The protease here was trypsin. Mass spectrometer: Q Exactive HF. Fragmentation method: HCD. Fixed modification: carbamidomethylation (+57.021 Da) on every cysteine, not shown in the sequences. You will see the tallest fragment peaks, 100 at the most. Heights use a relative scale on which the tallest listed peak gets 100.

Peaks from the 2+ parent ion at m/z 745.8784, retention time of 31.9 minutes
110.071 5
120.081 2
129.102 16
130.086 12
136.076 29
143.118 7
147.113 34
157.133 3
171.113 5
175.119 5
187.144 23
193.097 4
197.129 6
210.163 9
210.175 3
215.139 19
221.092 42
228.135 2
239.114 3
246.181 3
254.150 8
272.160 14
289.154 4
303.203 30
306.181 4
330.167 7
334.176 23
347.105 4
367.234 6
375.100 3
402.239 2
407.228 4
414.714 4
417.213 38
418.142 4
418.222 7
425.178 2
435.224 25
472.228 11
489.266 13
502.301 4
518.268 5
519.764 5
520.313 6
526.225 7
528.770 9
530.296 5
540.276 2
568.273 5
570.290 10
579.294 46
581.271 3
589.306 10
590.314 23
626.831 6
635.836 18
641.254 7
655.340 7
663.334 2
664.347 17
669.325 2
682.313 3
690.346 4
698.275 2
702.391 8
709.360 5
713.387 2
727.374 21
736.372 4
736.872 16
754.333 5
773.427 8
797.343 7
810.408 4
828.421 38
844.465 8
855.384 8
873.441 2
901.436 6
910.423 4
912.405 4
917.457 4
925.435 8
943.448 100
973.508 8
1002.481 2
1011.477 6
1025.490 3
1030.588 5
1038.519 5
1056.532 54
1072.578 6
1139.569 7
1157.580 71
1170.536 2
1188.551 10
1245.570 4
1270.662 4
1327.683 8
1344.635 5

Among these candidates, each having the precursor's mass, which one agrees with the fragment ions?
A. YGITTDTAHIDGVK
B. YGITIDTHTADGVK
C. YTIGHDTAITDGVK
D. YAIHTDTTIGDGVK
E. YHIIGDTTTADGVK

B
b and y ions matched to peaks: 18 for A, 27 for B, 12 for C, 9 for D and 13 for E.

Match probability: 0.99
What each peak is: 147.113 y1 | 246.181 y2 | 303.203 y3 | 489.266 y5 | 590.314 y6 | 727.374 y7 | 828.421 y8 | 414.714 y8^2 | 943.448 y9 | 472.228 y9^2 | 1056.532 y10 | 528.770 y10^2 | 1157.580 y11 | 579.294 y11^2 | 1270.662 y12 | 635.836 y12^2 | 1327.683 y13 | 664.347 y13^2 | 221.092 b2 | 334.176 b3 | 435.224 b4 | 663.334 b6 | 901.436 b8 | 1002.481 b9 | 1188.551 b11 | 1245.570 b12 | 1344.635 b13 | 129.102 y1-H2O | 130.086 y1-NH3 | 709.360 y7-H2O | 810.408 y8-H2O | 925.435 y9-H2O | 1038.519 y10-H2O | 519.764 y10-H2O^2 | 1139.569 y11-H2O | 570.290 y11-H2O^2 | 626.831 y12-H2O^2 | 655.340 y13-H2O^2 | 417.213 b4-H2O | 530.296 b5-H2O | 1170.536 b11-H2O | 193.097 a2 | 306.181 a3 | 407.228 a4 | 873.441 a8 | 736.872 parent-H2O^2 | 143.118 int. GI-CO | 171.113 int. GI | 187.144 int. IT-CO | 197.129 int. IT-H2O | 215.139 int. IT | 239.114 int. TH | 254.150 int. GIT-H2O | 272.160 int. GIT | 330.167 int. TID | 425.178 int. HTAD | 110.071 H immonium | 136.076 Y immonium